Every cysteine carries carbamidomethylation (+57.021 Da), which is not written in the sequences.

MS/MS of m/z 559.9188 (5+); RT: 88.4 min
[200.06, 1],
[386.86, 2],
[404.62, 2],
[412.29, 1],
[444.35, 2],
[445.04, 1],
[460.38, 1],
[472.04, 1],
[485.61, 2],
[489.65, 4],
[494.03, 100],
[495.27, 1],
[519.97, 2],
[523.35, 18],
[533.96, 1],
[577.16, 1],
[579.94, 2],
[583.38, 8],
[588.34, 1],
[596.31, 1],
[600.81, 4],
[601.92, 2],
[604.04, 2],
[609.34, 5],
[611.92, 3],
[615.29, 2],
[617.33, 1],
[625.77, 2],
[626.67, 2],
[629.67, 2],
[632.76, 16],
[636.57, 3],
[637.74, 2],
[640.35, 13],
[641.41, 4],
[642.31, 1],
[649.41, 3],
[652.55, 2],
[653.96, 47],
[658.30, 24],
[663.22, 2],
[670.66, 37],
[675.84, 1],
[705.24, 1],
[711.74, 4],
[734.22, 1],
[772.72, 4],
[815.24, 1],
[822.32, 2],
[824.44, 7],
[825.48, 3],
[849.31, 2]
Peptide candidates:
* IAPAKDLDPKIRQALYDDAIKIAKE (0.90)
Modified residues: none
Calculated monoisotopic mass: 2794.5593 Da
Matched intensity: 14%
Protein: Pyruvate carboxylase (pyr1, Q9UUE1)
Position in protein: 275-299
Observed mass: 2794.558 Da
Order not fixed by the main ion series: I1-D8, P9-A14, L15-D17, A19-E25
Marked peaks: y7²⁺ at 386.86; y8²⁺ at 444.35; y11²⁺ at 640.35; y17³⁺ at 658.30; b8 at 824.44; b8+i at 825.48

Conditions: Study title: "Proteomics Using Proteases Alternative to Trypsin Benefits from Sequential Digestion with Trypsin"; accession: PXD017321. The origin of the sample is Schizosaccharomyces pombe OY26. Experimental condition: strain: oy26; material: whole cell lysate; extract: in-gel digest with GluC. Digestion: Glu-C. The fragmentation method was CID, and the measurements were made on LTQ Orbitrap Elite. Fragment m/z values are accurate only to about 0.5.